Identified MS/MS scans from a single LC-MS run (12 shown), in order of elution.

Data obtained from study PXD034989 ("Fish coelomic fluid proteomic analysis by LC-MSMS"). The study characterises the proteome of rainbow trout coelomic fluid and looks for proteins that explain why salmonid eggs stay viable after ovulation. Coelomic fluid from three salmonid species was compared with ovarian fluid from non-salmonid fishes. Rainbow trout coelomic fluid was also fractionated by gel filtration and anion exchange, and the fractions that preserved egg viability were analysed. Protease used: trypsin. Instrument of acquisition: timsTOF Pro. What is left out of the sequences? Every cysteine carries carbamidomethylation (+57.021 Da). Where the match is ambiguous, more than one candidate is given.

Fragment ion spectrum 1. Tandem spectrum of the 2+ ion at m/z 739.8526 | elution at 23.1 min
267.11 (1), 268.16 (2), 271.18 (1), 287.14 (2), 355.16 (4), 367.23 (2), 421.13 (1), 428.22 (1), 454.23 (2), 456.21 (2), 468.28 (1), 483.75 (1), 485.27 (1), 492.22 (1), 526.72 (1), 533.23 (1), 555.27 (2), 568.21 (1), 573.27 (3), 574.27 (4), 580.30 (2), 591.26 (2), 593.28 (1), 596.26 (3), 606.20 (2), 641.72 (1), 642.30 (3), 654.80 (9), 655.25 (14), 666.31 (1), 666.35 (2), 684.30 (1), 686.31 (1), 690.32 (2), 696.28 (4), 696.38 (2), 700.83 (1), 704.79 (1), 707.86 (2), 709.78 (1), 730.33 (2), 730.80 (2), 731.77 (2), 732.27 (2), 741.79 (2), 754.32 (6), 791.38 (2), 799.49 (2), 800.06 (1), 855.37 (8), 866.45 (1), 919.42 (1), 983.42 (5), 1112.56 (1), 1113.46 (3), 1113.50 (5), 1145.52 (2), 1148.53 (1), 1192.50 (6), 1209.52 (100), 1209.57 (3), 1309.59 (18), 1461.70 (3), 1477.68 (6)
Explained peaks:
ion	m/z
y4+	568.21
y5+	655.25
y6+	754.32
y7+	855.37
y8+	983.42
y8++	492.22
y10+	1209.52
y11++	654.80
b4+	367.23
y5-CH4SO+	591.26
y6-CH4SO+	690.32
y8-CH4SO+	919.42
y10-CH4SO+	1145.52
y10-NH3+	1192.50
y10-H2O++	596.26
p-CH4SO++	707.86
int(PEQ)	355.16
int(VPEQ)	454.23
int(PEQTV)	555.27
Shortlist: {"AVVPEQTVSM[+15.9949]NCK": "99%"}
Modified residues: oxidation on M10
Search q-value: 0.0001

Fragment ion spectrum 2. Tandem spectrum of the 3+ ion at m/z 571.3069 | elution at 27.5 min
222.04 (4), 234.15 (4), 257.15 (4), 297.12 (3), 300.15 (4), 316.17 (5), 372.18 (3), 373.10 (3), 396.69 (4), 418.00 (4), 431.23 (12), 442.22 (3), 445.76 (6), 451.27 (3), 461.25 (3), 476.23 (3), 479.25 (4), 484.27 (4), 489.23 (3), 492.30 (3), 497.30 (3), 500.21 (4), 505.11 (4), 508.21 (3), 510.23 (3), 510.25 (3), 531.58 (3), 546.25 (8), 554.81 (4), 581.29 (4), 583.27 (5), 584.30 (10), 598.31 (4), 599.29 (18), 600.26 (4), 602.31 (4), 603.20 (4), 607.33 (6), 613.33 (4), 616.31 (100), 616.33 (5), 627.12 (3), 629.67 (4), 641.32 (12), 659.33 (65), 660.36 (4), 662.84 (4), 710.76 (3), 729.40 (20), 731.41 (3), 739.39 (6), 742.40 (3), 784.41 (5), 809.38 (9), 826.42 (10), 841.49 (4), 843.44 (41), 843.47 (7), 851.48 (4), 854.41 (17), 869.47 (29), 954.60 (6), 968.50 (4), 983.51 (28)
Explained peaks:
ion	m/z
y3+	431.23
y5+	616.31
y6+	729.40
y7+	843.44
b6+	602.31
b7+	659.33
b9+	869.47
b10+	983.51
y5-NH3+	599.29
y5-NH3++	300.15
y7-NH3+	826.42
b6-H2O+	584.30
b7-H2O+	641.32
Shortlist: {"KEISGSGPINLGQQQR": "90%"}
Modified residues: none
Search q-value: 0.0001
Source protein: Sex hormone-binding globulin (shbg, Q2WFI5)
Position in protein: 34-49

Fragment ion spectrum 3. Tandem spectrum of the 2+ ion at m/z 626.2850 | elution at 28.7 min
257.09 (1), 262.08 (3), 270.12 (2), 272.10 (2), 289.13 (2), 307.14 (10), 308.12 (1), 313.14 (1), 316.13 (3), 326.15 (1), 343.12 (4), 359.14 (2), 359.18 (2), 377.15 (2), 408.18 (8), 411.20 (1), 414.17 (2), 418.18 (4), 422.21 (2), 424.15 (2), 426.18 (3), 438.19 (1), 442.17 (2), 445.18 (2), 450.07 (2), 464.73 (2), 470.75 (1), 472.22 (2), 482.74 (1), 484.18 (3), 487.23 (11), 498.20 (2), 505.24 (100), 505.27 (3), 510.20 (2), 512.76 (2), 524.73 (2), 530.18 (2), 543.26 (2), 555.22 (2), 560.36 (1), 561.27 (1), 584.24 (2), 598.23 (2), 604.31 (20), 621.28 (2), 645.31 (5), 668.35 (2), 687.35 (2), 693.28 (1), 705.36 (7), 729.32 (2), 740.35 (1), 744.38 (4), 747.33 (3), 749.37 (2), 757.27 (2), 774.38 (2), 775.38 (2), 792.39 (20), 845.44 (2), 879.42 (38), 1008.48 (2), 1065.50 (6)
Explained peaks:
ion	m/z
y2+	307.14
y3+	408.18
y4+	505.24
y5+	604.31
y6+	705.36
y7+	792.39
y8+	879.42
y9+	1065.50
b7+	747.33
y2-H2O+	289.13
y4-H2O+	487.23
y6-H2O+	687.35
y7-H2O+	774.38
y9-NH3++	524.73
b4-H2O+	442.17
b7-H2O+	729.32
int(PTC)	359.14
Shortlist: {"GEWSSTVPTCK": "99%"}
Modified residues: only the fixed ones
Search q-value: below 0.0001

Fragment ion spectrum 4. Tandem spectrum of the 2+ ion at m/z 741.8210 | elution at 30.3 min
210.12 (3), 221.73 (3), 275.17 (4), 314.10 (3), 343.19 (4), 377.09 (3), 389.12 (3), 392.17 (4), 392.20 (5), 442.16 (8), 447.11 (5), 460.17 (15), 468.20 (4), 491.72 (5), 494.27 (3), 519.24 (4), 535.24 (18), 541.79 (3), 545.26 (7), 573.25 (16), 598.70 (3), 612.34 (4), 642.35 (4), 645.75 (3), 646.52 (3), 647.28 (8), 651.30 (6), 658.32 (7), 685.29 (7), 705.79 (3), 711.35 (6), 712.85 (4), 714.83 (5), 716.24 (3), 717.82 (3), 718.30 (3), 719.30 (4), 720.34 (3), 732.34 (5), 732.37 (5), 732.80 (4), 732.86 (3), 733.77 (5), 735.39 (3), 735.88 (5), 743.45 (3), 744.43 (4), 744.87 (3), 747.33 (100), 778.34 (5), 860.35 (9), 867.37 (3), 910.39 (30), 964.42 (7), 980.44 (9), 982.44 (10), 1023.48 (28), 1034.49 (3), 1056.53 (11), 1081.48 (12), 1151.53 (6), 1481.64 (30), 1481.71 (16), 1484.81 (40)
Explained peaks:
ion	m/z
y5+	535.24
y7+	747.33
y8+	910.39
y9+	1023.48
y11+	1151.53
b4+	389.12
b5+	460.17
b6+	573.25
b3-H2O+	314.10
b5-H2O+	442.16
b7-H2O+	718.30
a6+	545.26
p-H2O++	732.80
Shortlist: {"DSEGALYPDGTSDR": "90%"}
Modified residues: none
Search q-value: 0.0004

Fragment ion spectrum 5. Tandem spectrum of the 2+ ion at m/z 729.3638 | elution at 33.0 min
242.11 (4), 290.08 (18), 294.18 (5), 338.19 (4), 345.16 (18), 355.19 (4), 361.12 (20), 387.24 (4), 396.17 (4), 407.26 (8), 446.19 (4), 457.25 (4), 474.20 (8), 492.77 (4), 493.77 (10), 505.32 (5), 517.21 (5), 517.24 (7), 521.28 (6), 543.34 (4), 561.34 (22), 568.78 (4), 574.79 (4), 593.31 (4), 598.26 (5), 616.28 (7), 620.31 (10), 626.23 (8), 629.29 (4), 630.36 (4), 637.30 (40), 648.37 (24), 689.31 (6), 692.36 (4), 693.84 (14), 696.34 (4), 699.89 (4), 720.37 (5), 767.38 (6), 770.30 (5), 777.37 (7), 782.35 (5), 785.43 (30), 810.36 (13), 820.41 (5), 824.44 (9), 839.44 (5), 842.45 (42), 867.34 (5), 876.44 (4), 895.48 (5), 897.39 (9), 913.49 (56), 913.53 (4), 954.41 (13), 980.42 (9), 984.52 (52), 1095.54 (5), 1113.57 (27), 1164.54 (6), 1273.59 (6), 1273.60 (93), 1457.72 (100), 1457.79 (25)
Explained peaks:
ion	m/z
y2+	294.18
y3+	407.26
y5+	561.34
y6+	648.37
y7+	785.43
y8+	842.45
y9+	913.49
y9++	457.25
y10+	984.52
y10++	492.77
y11+	1113.57
y12+	1273.60
y12++	637.30
y13++	693.84
b3+	345.16
b4+	474.20
b6+	616.28
b8+	810.36
b9+	897.39
b10+	954.41
b12+	1164.54
y6-H2O+	630.36
y8-H2O+	824.44
y9-H2O+	895.48
y11-H2O+	1095.54
b6-H2O+	598.26
p-H2O++	720.37
p+	1457.72
int(SGP)	242.11
int(CE)	290.08
int(CEA)	361.12
Shortlist: {"ALCEAAGHSGPLFK": "99%"}
Modified residues: only the fixed ones
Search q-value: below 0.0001

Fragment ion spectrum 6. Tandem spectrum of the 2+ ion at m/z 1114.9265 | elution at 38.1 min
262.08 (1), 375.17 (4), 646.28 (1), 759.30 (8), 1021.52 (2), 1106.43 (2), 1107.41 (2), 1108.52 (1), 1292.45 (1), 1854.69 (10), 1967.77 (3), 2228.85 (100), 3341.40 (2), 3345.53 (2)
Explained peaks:
ion	m/z
y6+	759.30
y10+	1292.45
y15+	1854.69
y16+	1967.77
b2+	262.08
b3+	375.17
b6+	646.28
p+	2228.85
Shortlist: {"TCIPSSYQCDEEPDCPDR": "90%"}
Modified residues: only the fixed ones
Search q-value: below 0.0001

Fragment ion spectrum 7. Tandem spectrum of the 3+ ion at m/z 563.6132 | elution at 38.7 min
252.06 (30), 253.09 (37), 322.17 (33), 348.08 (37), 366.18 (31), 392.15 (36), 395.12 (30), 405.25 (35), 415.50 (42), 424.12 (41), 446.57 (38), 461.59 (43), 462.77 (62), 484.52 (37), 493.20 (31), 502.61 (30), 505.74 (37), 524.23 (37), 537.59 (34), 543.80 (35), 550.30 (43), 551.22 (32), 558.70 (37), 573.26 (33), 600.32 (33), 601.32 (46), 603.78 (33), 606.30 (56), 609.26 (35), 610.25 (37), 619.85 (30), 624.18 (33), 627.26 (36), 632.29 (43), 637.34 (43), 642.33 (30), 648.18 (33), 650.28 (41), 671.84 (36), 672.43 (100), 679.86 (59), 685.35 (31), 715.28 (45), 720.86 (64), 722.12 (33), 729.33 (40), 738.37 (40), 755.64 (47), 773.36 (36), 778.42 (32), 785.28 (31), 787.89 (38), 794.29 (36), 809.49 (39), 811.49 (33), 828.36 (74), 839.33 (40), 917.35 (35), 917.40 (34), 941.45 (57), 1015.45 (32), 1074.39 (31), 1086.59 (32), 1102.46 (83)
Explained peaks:
ion	m/z
y6+	672.43
y7+	809.49
y7++	405.25
y9+	1086.59
y9++	543.80
y12++	679.86
y14++	787.89
b12-NH3++	650.28
Shortlist: {"NTDSANYNHDIALIK": "90%"}
Modified residues: none
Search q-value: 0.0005

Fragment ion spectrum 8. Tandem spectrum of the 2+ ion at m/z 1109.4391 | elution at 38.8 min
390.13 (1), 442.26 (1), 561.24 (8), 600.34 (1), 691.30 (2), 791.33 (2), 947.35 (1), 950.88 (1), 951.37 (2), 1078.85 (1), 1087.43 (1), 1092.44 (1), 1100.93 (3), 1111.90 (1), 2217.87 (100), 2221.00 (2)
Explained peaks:
ion	m/z
y4+	561.24
y6+	791.33
y7+	951.37
b4+	442.26
b6+	600.34
p-NH3++	1100.93
p+	2217.87
Shortlist: {"ISQIGTSCCEMCTEPECR": "90%"}
Modified residues: only the fixed ones
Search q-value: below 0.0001

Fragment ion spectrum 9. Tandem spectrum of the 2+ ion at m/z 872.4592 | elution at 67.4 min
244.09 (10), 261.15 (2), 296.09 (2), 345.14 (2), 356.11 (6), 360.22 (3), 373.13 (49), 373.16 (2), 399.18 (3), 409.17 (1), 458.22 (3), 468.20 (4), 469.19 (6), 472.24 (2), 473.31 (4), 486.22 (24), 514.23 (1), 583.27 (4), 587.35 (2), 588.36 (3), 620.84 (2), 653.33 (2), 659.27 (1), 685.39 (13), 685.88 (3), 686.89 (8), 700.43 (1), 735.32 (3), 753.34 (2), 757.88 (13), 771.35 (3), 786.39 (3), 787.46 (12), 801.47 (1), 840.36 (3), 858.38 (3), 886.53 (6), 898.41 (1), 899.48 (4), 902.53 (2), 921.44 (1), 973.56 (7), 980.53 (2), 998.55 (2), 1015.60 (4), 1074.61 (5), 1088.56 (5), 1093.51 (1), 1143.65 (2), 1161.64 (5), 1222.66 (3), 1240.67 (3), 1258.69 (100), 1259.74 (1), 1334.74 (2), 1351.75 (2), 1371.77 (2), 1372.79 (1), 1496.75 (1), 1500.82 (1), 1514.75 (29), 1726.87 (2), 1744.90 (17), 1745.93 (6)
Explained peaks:
ion	m/z
y2+	261.15
y3+	360.22
y4+	473.31
y5+	587.35
y6+	700.43
y7+	787.46
y8+	886.53
y9+	973.56
y10+	1074.61
y11+	1161.64
y12+	1258.69
y13+	1371.77
y14+	1500.82
b2+	244.09
b3+	373.13
b4+	486.22
b5+	583.27
b7+	771.35
b8+	858.38
y12-H2O+	1240.67
y12-H2O++	620.84
b3-NH3+	356.11
b4-H2O+	468.20
b4-NH3+	469.19
b7-H2O+	753.34
b8-H2O+	840.36
a3+	345.14
a4+	458.22
int(PSTSV)	472.24
Shortlist: {"DQELPSTSVSLNLVNK": "99%"}
Modified residues: none
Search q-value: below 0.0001

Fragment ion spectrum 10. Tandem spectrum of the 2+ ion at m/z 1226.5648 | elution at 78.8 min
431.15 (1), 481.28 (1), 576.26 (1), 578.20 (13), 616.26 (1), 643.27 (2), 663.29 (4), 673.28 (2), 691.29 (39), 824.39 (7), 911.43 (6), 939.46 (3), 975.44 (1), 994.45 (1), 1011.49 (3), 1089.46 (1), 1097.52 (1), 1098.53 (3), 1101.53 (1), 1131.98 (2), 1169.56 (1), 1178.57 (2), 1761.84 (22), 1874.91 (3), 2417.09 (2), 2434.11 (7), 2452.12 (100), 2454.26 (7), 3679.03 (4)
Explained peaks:
ion	m/z
y8+	824.39
y9+	911.43
y11+	1097.52
y18+	1761.84
y19+	1874.91
y20++	1011.49
b5+	578.20
b6+	691.29
b6-H2O+	673.28
a6+	663.29
p+	2452.12
Shortlist: {"DGEEFIPANDPGLSVSPGSGTFMK": "90%"}
Modified residues: none
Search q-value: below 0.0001
Source protein: Neural cell adhesion molecule L1 (l1cama, A0A8K9X6J6)
Position in protein: 95-118

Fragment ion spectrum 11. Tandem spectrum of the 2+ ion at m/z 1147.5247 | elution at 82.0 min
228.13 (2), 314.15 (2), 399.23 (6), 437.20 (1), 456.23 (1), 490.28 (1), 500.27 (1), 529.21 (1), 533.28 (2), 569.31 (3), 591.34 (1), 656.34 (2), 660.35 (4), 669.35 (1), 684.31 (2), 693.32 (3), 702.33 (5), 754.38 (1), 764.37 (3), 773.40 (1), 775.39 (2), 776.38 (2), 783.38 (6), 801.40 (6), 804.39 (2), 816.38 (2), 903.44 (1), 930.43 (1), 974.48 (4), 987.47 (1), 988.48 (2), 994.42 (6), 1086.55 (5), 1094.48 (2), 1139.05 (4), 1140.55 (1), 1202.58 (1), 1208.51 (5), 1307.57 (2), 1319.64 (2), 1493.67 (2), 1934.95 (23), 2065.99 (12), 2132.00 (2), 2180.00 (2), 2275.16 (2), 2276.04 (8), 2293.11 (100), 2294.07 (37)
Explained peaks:
ion	m/z
y6+	693.32
y7+	764.37
y9+	994.42
y11+	1208.51
y12+	1307.57
y13+	1493.67
b4+	399.23
b5+	500.27
b7+	702.33
b8+	801.40
b9+	987.47
b10+	1086.55
b7-H2O+	684.31
b8-H2O+	783.38
a8+	773.40
Shortlist: {"GDIITDSVWVDVDDACEGTVK": "90%"}
Modified residues: only the fixed ones
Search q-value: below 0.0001

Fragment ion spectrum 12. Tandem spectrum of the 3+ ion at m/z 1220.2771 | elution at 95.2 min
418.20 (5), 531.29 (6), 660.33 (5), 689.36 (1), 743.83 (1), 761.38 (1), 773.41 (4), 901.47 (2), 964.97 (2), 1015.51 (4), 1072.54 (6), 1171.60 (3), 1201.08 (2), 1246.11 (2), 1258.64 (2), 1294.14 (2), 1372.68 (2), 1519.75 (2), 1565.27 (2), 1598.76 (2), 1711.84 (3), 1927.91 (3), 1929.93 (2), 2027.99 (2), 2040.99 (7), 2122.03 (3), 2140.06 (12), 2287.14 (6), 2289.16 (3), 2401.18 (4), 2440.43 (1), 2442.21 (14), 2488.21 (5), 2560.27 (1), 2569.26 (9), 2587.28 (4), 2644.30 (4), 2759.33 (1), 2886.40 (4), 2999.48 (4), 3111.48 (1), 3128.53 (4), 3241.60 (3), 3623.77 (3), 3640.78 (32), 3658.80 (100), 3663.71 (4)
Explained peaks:
ion	m/z
y3+	418.20
y4+	531.29
y5+	660.33
y6+	773.41
y7+	901.47
y8+	1015.51
y9+	1072.54
y10+	1171.60
y11+	1258.64
y12+	1372.68
y13+	1519.75
y23+	2560.27
b6+	689.36
b15+	1598.76
b16+	1711.84
b18+	1927.91
b19+	2040.99
b20+	2140.06
b21+	2287.14
b22+	2401.18
b22++	1201.08
b23+	2488.21
b24+	2587.28
b24++	1294.14
b25+	2644.30
b27+	2886.40
b28+	2999.48
b29+	3128.53
b30+	3241.60
b20-H2O+	2122.03
b24-H2O+	2569.26
b29-NH3+	3111.48
p+	3658.80
Shortlist: {"VITNFNSAHDNTGNIITDLVFNSVGNQLELNER": "99%"}
Modified residues: none
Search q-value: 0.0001